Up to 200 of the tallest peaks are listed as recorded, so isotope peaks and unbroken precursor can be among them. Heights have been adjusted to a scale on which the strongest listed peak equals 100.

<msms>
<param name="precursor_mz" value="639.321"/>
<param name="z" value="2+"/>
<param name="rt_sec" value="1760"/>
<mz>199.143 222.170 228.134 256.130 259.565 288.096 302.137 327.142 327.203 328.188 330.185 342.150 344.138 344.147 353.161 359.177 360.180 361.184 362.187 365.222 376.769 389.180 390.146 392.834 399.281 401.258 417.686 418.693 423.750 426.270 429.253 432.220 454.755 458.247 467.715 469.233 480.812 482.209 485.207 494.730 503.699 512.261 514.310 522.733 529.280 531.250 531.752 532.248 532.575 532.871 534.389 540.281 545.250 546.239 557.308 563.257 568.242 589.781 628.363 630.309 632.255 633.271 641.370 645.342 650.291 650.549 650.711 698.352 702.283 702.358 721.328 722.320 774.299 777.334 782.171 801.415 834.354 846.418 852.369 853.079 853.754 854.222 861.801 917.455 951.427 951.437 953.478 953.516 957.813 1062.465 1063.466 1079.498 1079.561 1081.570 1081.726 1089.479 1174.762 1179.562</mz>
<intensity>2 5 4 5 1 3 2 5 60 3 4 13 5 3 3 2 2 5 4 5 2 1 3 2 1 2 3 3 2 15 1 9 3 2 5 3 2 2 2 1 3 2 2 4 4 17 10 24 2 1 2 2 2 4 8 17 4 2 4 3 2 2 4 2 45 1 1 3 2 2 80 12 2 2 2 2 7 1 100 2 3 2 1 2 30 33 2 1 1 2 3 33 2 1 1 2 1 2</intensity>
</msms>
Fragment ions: 361.184 = y3 +GER | 432.220 = y4 +A | 563.257 = y5 +M | 650.291 = y6 +S | 721.328 = y7 +A | 852.369 = y8 +M | 951.437 = y9 +V | 1079.498 = y10 +Q | 589.781 = y11++ +V | 199.143 = b2 +VV | 327.203 = b3 +Q | 426.270 = b4 +V | 557.308 = b5 +M | 846.418 = b8 +ASM | 917.455 = b9 +A | 545.250 = y5-H2O | 546.239 = y5-NH3 | 633.271 = y6-NH3 | 834.354 = y8-H2O | 417.686 = y8-H2O++ | 467.715 = y9-NH3++ | 1062.465 = y10-NH3 | 531.250 = y10-H2O++ | 540.281 = b5-NH3 | 698.352 = b7-NH3 | 630.309 = parent-H2O++ | 228.134 = int. VQ | 531.752 = y10-H2O++ iso1
Sequences that fit:
1. VVQVMASMAGER, confident, 99%
Elemental formula: C52H92N16O17S2 | Theoretical neutral mass: 1276.6268 Da | Explained intensity: 67% | From protein: Zn-dependent protease TldD (CCNA_03522, A0A0H3CDI5) | Taxon: Caulobacter vibrioides | Measured neutral mass: 1276.627 Da | Order not shown by the fragments: G10-R12

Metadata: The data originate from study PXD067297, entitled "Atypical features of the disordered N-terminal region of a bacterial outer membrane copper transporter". The material is from Caulobacter vibrioides NA1000. Sample conditions: strain: NA1000; medium: PYE. Protein cleavage by trypsin. Source instrument: timsTOF Pro.